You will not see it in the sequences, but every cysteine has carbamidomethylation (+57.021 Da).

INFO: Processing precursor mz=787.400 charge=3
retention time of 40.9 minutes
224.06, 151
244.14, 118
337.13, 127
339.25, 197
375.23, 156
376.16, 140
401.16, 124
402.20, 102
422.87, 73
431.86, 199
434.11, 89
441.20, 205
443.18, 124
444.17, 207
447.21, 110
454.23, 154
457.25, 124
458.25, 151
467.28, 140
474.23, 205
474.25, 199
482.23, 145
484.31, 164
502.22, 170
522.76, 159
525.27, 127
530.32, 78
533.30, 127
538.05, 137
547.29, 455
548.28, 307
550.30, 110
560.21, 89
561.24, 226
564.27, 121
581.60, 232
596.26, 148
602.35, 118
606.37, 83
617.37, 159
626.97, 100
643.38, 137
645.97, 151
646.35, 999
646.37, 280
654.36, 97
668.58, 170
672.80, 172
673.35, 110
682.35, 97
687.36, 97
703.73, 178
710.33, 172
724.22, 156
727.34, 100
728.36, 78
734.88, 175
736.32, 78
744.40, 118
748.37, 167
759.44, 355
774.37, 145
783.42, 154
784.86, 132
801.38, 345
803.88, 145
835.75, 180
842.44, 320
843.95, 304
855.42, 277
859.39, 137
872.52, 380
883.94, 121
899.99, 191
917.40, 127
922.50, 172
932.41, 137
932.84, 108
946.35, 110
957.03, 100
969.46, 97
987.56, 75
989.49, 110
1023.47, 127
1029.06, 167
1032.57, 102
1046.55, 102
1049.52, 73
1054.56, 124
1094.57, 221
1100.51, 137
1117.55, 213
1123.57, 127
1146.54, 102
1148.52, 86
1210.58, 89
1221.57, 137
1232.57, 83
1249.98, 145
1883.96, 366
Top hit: LNDPSSIQGGFNSGNLLVGDISR
Confidence in the match: 0.90
Close rivals: -
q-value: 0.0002
Protein match: Vitamin B12 receptor (CCNA_01826, A0A0H3C7I0)
Residues: 121-143
Measured neutral mass: 2359.178 Da
Assigned peaks:
- 244.14: y2-H2O
- 375.23: y3
- 547.29: y5
- 596.26: b6-H2O
- 646.35: y6
- 687.36: y13-H2O²⁺
- 710.33: b7-NH3
- 759.44: y7
- 855.42: b8
- 872.52: y8
- 969.46: b10

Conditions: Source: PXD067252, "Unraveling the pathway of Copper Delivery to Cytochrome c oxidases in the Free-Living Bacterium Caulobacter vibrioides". The sample analysed here came from Caulobacter vibrioides NA1000. Conditions of this sample: strain: NA1000; material: whole cells. Proteolysis was carried out with trypsin. Spectra were acquired on timsTOF Pro.